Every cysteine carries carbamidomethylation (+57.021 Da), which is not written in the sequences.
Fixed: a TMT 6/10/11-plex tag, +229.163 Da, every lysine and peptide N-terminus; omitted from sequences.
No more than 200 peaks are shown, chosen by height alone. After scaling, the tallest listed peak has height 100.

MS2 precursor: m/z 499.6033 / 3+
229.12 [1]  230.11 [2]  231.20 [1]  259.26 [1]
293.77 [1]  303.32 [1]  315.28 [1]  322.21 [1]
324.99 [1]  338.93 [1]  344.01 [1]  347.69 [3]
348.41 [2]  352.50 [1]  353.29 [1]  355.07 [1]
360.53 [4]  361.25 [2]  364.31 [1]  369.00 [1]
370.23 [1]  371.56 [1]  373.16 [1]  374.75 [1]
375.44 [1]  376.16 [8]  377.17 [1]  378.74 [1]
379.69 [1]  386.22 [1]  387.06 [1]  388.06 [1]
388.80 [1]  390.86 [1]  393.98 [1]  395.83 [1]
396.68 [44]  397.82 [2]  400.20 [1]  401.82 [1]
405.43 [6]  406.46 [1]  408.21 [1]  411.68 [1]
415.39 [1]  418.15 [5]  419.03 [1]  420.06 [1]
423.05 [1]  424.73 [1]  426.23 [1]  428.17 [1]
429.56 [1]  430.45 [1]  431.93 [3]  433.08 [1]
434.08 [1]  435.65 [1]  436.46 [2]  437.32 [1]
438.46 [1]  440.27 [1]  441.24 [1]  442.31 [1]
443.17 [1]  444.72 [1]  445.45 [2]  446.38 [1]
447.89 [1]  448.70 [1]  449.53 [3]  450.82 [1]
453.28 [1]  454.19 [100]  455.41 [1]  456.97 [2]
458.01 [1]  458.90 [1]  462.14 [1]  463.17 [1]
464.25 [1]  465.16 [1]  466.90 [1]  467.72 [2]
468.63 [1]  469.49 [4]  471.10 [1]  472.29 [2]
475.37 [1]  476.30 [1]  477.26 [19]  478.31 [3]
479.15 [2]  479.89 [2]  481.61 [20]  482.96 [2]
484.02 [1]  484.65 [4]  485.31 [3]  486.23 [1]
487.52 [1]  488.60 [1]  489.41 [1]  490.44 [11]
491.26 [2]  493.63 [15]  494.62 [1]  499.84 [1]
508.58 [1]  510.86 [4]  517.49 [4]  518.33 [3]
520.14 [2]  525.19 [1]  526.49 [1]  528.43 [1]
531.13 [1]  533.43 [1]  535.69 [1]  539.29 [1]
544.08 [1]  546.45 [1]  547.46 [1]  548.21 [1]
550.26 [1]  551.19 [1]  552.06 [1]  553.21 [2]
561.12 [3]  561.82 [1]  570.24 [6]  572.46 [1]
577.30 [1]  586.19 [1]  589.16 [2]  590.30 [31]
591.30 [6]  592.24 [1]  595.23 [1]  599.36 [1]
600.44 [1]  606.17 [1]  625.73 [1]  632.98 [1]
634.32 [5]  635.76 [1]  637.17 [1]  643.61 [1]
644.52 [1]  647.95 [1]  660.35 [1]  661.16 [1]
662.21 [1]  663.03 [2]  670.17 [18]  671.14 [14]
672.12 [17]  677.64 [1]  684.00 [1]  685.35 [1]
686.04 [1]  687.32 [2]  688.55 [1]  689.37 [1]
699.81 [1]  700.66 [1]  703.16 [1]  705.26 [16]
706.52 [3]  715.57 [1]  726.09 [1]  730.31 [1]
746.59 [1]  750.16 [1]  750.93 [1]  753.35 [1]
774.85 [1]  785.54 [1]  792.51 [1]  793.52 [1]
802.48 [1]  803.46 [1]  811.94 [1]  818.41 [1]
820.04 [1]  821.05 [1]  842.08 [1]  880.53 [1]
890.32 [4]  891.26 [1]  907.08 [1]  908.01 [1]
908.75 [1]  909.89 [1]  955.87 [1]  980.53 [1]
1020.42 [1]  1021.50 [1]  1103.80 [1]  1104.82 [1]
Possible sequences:
1. RMCDDITK, 98%
Molecular formula: C56[13C]8H111N15[15N]2O19S2
Monoisotopic mass: 1495.7893 Da
Precursor error: -0.8 ppm
Bonds covered: 5 of 7
Observed mass: 1495.788 Da
Order not shown by the fragments: R1-M2, C3-D4
Peak labels:
- b5^2, 454.19
- b4^2, 396.68
- y3, 590.30
- y6-H2O^2, 481.61
- y2, 477.26
- y4, 705.26
- p-H2O^3, 493.63
- y6^2, 490.44
- y1, 376.16
- y3 13C, 591.30
- b6^2, 510.86
- b5-NH3, 890.32
- b7^2, 561.12
- y2 13C, 478.31
- y4-H2O, 687.32
- b5-NH3 13C, 891.26
- y1 13C, 377.17

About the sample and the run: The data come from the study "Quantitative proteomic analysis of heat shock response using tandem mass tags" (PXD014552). Origin (species): Saccharomyces cerevisiae. Experimental condition: run type: fraction series; method: TMT 2-plex, multinotch SPS-MS3, Orbitrap Fusion; fraction: fraction 16. Expect fragment mass errors of up to 0.5 m/z.